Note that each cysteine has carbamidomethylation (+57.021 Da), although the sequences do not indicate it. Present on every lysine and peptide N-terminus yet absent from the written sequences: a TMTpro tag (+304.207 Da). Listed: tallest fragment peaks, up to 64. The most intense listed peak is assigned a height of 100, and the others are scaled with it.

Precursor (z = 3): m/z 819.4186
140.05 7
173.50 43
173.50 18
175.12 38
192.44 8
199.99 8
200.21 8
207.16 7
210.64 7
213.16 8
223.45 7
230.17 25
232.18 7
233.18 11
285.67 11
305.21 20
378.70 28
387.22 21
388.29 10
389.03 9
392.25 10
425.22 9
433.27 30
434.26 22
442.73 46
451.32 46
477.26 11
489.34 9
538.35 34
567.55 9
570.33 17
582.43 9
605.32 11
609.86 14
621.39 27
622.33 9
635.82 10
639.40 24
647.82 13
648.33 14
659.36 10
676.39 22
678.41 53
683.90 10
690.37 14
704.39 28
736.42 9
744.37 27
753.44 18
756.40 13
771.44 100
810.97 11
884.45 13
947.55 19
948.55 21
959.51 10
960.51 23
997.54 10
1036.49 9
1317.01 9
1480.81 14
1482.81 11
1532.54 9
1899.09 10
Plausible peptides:
1) QHGEQLGGGGSGGGGYNTSK	90%
PTMs: only the fixed ones
Monoisotopic mass: 2455.2337 Da
Cleavages seen: 9 of 19
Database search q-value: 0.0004
Protein: Pumilio homolog 1 (Pum1, A6ISP6)
Species: Rattus norvegicus
Explained peaks:
140.05 7 ?
173.50 43 ?
173.50 18 ?
175.12 38 ?
192.44 8 ?
199.99 8 ?
200.21 8 ?
207.16 7 ?
210.64 7 ?
213.16 8 ?
223.45 7 ?
230.17 25 ?
232.18 7 ?
233.18 11 ?
285.67 11 b2++
305.21 20 whole tag
378.70 28 b4++
387.22 21 ?
388.29 10 ?
389.03 9 ?
392.25 10 ?
425.22 9 ?
433.27 30 b1+
434.26 22 ?
442.73 46 b5++
451.32 46 y1+
477.26 11 ?
489.34 9 ?
538.35 34 y2+
567.55 9 ?
570.33 17 b2+
582.43 9 ?
605.32 11 ?
609.86 14 ?
621.39 27 y3-H2O+
622.33 9 ?
635.82 10 y11-H2O++
639.40 24 y3+
647.82 13 b11-H2O++
648.33 14 b11-H2O++ isotope
659.36 10 ?
676.39 22 ?
678.41 53 ?
683.90 10 ?
690.37 14 ?
704.39 28 ?
736.42 9 y4-NH3+
744.37 27 ?
753.44 18 y4+
756.40 13 b4+
771.44 100 ?
810.97 11 ?
884.45 13 b5+
947.55 19 ?
948.55 21 ?
959.51 10 ?
960.51 23 ?
997.54 10 b6+
1036.49 9 ?
1317.01 9 ?
1480.81 14 ?
1482.81 11 ?
1532.54 9 ?
1899.09 10 ?

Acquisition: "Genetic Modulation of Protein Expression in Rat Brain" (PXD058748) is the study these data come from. The sample was prepared from Rattus norvegicus. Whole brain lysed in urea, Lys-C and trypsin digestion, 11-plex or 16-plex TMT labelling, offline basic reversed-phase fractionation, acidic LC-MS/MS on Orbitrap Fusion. The sample: material: whole brain. Protein digestion was performed with trypsin. The fragmentation method was HCD, and the measurements were made on Orbitrap Fusion.